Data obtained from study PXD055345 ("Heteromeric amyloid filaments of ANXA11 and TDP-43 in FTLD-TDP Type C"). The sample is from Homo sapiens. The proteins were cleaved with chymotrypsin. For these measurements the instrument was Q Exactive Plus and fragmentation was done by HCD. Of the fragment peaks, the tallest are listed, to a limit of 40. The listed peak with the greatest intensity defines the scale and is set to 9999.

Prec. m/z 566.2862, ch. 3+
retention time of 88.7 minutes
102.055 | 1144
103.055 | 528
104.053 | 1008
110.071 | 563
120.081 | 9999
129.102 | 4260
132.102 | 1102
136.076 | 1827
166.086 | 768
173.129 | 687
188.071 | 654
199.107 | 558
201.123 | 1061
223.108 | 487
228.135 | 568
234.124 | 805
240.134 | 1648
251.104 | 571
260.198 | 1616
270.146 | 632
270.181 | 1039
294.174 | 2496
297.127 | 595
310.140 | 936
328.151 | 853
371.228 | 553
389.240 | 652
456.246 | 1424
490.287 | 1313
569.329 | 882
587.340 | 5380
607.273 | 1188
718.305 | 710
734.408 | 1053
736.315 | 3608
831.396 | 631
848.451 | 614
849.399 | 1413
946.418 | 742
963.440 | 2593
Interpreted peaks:
* 132.102 = y1 +L
* 260.198 = y2 +K
* 389.240 = y3 +E
* 490.287 = y4 +T
* 587.340 = y5 +P
* 294.174 = y5^2
* 734.408 = y6 +F
* 848.451 = y7 +N
* 607.273 = b5
* 736.315 = b6 +E
* 849.399 = b7 +L
* 963.440 = b8 +N
* 371.228 = y3-H2O
* 569.329 = y5-H2O
* 718.305 = b6-H2O
* 831.396 = b7-H2O
* 946.418 = b8-NH3
* 199.107 = int PT
* 228.135 = int LN
* 310.140 = int PTE-H2O
* 328.151 = int PTE
* 456.246 = int PTEK
* 102.055 = imm. E
* 120.081 = imm. F
ID: KFDTDELNFPTEKL 0.99
Precursor error: +0.7 ppm | Explained intensity: 71% | Cleavages seen: 9 of 13 | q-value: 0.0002 | Organism: Homo sapiens | Precursor neutral mass: 1695.837 Da